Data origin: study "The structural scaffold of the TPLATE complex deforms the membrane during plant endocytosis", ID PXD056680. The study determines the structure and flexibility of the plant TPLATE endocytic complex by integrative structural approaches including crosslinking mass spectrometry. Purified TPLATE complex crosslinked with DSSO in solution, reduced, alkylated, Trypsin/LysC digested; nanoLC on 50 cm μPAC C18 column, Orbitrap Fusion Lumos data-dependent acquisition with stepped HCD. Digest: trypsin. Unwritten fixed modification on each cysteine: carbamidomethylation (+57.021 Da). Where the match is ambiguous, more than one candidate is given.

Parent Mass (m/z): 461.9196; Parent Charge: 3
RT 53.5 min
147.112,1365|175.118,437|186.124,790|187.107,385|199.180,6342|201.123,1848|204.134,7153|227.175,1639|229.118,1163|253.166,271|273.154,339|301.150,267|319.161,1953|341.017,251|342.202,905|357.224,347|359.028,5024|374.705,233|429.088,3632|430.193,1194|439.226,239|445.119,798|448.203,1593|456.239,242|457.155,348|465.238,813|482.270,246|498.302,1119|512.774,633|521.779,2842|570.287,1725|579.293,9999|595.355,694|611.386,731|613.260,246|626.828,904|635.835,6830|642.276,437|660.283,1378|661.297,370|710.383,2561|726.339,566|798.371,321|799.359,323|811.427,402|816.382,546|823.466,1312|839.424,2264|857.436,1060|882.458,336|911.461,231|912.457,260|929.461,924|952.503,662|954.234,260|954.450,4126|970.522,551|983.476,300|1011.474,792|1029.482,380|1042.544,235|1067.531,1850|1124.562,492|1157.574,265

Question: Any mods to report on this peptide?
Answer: Yes, it has deamidation on N10.

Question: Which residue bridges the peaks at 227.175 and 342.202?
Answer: Spacing 115.027 -> aspartate (D), residue mass 115.027.

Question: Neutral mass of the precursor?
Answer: Neutral mass: 1382.737 Da; formula: (m/z − 1.00728) × 3.

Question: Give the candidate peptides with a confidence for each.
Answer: ILDLLRPDEN(deam)GK
Reliability: confident, 99%
Alternatives: none

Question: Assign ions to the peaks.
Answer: 147.112 (y1 +K) | 204.134 (y2 +G) | 319.161 (y3 +N(deam)) | 448.203 (y4 +E) | 660.283 (y6 +PD) | 816.382 (y7 +R) | 929.461 (y8 +L) | 465.238 (y8^2) | 1042.544 (y9 +L) | 521.779 (y9^2) | 1157.574 (y10 +D) | 579.293 (y10^2) | 635.835 (y11^2 +L) | 227.175 (b2 +IL) | 342.202 (b3 +D) | 186.124 (y2-H2O) | 187.107 (y2-NH3) | 301.150 (y3-H2O) | 430.193 (y4-H2O) | 642.276 (y6-H2O) | 798.371 (y7-H2O) | 799.359 (y7-NH3) | 911.461 (y8-H2O) | 512.774 (y9-H2O^2) | 570.287 (y10-H2O^2) | 626.828 (y11-H2O^2) | 199.180 (a2) | 201.123 (int LD-CO) | 229.118 (int LD) | 457.155 (int PDEN(deam)) | 482.270 (int LRPD) | 498.302 (int DLLR) | 912.457 (y8-H2O iso1)

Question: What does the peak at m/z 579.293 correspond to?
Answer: The annotation at m/z 579.293 is y10^2, which stands for the last 10 residues (DLLRPDENGK), charge 2+.

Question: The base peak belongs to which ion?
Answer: The ion at m/z 579.293 is y10^2, corresponding to the last 10 residues (DLLRPDENGK), charge 2+.

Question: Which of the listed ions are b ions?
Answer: b2 and b3.

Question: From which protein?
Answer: Spliceosome-associated protein 130 A (SAP130A, P0DKL4), residues 37 to 48 (shared; other genes: 2).